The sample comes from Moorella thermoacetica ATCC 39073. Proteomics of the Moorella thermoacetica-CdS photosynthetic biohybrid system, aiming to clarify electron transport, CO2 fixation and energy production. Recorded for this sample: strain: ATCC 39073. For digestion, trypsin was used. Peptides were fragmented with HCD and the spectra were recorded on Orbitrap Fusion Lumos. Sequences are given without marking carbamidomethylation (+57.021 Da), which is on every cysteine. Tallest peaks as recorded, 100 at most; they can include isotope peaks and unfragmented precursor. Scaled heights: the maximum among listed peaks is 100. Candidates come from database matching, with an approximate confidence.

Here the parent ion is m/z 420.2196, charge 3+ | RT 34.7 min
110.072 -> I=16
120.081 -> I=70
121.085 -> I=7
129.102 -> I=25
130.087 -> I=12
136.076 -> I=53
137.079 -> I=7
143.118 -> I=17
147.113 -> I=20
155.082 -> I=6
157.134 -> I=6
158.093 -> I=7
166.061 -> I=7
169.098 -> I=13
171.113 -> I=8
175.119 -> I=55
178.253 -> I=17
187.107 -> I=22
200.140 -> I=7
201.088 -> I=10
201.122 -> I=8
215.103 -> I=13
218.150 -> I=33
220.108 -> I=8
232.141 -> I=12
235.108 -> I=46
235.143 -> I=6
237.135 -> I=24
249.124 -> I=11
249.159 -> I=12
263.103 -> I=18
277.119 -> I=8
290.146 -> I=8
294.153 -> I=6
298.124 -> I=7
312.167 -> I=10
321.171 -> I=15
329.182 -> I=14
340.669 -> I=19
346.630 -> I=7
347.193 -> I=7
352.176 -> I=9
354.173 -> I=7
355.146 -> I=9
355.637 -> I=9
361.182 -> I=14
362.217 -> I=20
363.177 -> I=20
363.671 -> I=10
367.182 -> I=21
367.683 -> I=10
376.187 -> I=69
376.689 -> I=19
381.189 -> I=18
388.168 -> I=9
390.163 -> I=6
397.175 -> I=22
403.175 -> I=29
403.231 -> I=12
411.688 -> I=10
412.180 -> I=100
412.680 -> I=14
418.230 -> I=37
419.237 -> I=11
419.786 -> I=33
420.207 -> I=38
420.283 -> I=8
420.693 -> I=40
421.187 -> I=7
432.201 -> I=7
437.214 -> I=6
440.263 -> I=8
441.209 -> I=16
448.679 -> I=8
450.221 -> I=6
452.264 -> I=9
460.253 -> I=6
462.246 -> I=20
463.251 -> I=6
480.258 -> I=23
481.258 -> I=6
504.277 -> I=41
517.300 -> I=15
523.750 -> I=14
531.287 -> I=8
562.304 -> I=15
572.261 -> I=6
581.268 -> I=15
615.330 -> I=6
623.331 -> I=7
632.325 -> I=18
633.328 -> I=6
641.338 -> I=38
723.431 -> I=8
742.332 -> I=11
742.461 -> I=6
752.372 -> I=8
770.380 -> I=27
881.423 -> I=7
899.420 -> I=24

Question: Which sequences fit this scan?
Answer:
* VHGSVFDVAEAK - 99%

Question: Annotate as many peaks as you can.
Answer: immonium H (110.072); immonium F (120.081); immonium F isotope (121.085); y1-H2O (129.102); y1-NH3 (130.087); y1 (147.113); y2-H2O (200.140); y2-NH3 (201.122); y2 (218.150); b2 (237.135); b3 (294.153); y3-H2O (329.182); y3 (347.193); b4-H2O (363.177); b4 (381.189); y4 (418.230); y4 isotope (419.237); a5 (452.264); b5-H2O (462.246); b5-H2O isotope (463.251); b5 (480.258); b5 isotope (481.258); y5 (517.300); y6 (632.325); y6 isotope (633.328)
Looks chimeric with: VDFEEHTLDR, 3+, precursor 420.87. Ions: y1 (175.119); b2 (215.103); y2 (290.146); y3 (403.231); y4 (504.277); y5 (641.338); y6 (770.380); y7 (899.420)